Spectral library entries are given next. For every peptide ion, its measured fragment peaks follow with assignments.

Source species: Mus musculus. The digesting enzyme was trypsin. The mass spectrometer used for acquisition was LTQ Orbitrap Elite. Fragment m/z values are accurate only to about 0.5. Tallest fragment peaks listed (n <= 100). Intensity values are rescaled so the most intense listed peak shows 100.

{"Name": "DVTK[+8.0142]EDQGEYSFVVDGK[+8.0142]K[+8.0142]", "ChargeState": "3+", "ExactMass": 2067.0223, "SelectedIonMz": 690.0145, "peaks": [[194.1,2],[215.1,6,"b2"],[227.1,3],[231.0,4],[238.2,2],[246.1,3],[291.1,4],[294.2,9],[298.1,3,"b3-H2O"],[299.0,6],[301.2,6],[322.1,5],[324.1,6],[348.4,17,"y3"],[349.2,5],[386.1,5],[389.5,8],[395.1,8],[404.6,20],[434.7,10],[436.2,10],[439.7,9],[448.9,10],[463.3,16,"y4"],[464.2,10],[488.8,11],[497.0,12,"b9-H2O^2 or y13^3"],[505.8,14,"b9^2"],[509.5,13],[530.0,72,"y9^2"],[558.0,14],[562.4,53,"y5"],[585.0,21,"y15^3"],[613.1,42],[618.7,61,"y16^3"],[619.3,34],[645.9,36],[651.8,54,"y17^3"],[661.4,72,"y6"],[669.7,32],[672.9,40],[677.9,59,"y12-H2O^2"],[678.8,61],[681.6,35],[742.1,12],[744.7,30,"y13^2"],[746.8,12],[753.9,10,"b13^2"],[796.3,31],[797.4,11],[800.5,14],[807.5,11],[808.5,59,"y7"],[809.6,26,"y7 M+1"],[810.4,14],[859.3,15],[877.2,55,"y15^2"],[880.5,23,"b16-H2O^2"],[895.6,77,"y8"],[896.6,21,"y8 M+1"],[918.5,28,"y16-H2O^2"],[927.4,100,"y16^2"],[928.2,82],[940.6,25],[993.5,12,"b9-NH3"],[1010.5,39,"b9"],[1011.5,11,"b9 M+1"],[1012.6,10],[1040.7,9],[1057.7,8],[1058.6,29,"y9"],[1059.6,12,"y9 M+1"],[1065.6,6],[1089.6,8],[1115.4,5],[1123.7,5],[1156.5,6,"b10-NH3"],[1157.6,7],[1173.4,5,"b10"],[1174.4,5,"b10 M+1"],[1189.9,5],[1225.5,5],[1228.5,4],[1240.5,4],[1242.5,14,"b11-H2O"],[1243.5,6],[1244.5,9],[1261.6,7],[1276.7,3],[1289.6,3],[1344.7,3],[1352.5,2],[1355.8,2],[1367.7,2],[1391.3,5],[1407.6,8,"b12"],[1445.7,2],[1477.1,4],[1665.9,3],[1767.0,4]]}
Estimated confidence: 0.99